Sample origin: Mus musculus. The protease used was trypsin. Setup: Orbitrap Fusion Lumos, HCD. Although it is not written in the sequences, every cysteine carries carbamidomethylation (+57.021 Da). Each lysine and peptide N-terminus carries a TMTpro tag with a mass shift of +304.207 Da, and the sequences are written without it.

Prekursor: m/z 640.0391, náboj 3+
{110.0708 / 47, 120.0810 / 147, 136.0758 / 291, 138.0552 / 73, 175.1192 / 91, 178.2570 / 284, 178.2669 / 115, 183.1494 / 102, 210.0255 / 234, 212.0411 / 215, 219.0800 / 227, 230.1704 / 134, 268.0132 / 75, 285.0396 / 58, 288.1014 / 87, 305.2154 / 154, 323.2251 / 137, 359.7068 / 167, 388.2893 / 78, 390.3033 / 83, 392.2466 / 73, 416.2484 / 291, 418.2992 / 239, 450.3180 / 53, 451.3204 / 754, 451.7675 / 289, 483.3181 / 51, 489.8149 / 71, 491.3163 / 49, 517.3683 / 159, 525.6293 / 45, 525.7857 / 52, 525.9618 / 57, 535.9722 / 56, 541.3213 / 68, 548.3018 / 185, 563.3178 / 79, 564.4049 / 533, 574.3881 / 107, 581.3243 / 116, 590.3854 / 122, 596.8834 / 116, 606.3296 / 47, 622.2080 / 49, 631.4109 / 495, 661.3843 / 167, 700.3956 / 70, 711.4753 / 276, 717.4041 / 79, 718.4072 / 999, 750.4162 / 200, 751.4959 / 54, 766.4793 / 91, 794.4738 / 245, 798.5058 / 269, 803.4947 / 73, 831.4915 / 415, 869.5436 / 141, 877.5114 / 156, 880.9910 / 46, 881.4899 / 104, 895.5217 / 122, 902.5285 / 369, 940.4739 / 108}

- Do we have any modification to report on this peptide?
  Yes, this peptide carries oxidation on M8.

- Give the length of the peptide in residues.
  13 amino acid residues.

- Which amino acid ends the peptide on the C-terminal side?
  The residue is lysine (K).

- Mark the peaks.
    120.0810 imm. F
  219.0800 internal-AM[Oxidation]
  305.2154 cleaved tag
  451.3204 y1
  548.3018 b3
  564.4049 y2
  661.3843 b4
  700.3956 b5-18
  711.4753 y3
  718.4072 b5
  798.5058 y4
  803.4947 a6
  831.4915 b6
  869.5436 y5
  902.5285 b7

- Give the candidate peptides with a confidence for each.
  GGELGLAM[Oxidation]ASFLK (prob. 0.99)

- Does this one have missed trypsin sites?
  Missed cleavages: none.